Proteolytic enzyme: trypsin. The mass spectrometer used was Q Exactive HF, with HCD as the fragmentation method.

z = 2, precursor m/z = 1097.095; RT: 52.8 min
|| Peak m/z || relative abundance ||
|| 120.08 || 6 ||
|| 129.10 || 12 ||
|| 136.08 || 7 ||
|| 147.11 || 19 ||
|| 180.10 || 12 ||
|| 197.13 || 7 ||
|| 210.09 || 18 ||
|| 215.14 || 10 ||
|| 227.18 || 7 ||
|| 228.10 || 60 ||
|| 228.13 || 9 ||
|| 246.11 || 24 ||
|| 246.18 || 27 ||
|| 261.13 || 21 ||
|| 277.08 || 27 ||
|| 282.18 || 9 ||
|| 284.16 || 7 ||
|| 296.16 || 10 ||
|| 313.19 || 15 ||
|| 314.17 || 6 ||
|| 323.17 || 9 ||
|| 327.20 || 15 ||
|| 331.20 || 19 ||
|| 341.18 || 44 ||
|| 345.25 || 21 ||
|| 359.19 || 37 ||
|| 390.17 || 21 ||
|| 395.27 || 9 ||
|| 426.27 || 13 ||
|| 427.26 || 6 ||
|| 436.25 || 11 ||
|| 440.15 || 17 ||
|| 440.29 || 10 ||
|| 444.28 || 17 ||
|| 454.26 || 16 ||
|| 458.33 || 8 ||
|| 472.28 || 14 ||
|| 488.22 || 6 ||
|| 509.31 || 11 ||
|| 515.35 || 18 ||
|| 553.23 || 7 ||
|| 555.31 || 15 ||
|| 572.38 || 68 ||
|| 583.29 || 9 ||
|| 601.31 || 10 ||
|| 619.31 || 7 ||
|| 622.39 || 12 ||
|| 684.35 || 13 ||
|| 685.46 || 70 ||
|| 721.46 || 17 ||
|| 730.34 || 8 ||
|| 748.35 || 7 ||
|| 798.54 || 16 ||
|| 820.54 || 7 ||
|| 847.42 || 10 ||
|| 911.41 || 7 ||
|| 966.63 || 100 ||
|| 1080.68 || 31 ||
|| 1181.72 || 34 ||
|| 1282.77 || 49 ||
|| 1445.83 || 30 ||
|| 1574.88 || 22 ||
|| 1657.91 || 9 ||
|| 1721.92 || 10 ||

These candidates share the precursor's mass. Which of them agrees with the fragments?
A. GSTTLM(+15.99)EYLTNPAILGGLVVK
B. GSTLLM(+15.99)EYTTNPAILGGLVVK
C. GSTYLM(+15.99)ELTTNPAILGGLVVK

Best fit: B
b and y ions matched to peaks: 12 for A, 21 for B and 14 for C.

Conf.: 99%
Interpreted peaks:
129.10 → y(1)-H2O
136.08 → immonium Y
147.11 → y(1)
197.13 → int(TL-H2O)
215.14 → int(TL)
227.18 → int(LL)
228.10 → b(3)-H2O
228.13 → int(LGG)
246.11 → b(3)
246.18 → y(2)
261.13 → int(LM(+15.99))
277.08 → int(M(+15.99)E)
282.18 → int(PAI)
327.20 → int(GGLV)
331.20 → a(4)
341.18 → b(4)-H2O
345.25 → y(3)
359.19 → b(4)
390.17 → int(LM(+15.99)E)
395.27 → int(PAIL)
440.15 → int(M(+15.99)EY)
444.28 → a(5)
454.26 → b(5)-H2O
458.33 → y(4)
472.28 → b(5)
509.31 → int(PAILGG)
515.35 → y(5)
553.23 → int(LM(+15.99)EY)
555.31 → b(6)-CH4SO
572.38 → y(6)
601.31 → b(6)-H2O
619.31 → b(6)
684.35 → b(7)-CH4SO
685.46 → y(7)
730.34 → b(7)-H2O
748.35 → b(7)
798.54 → y(8)
847.42 → b(8)-CH4SO
911.41 → b(8)
966.63 → y(10)
1080.68 → y(11)
1181.72 → y(12)
1282.77 → y(13)
1445.83 → y(14)
1574.88 → y(15)
1657.91 → y(16)-CH4SO
1721.92 → y(16)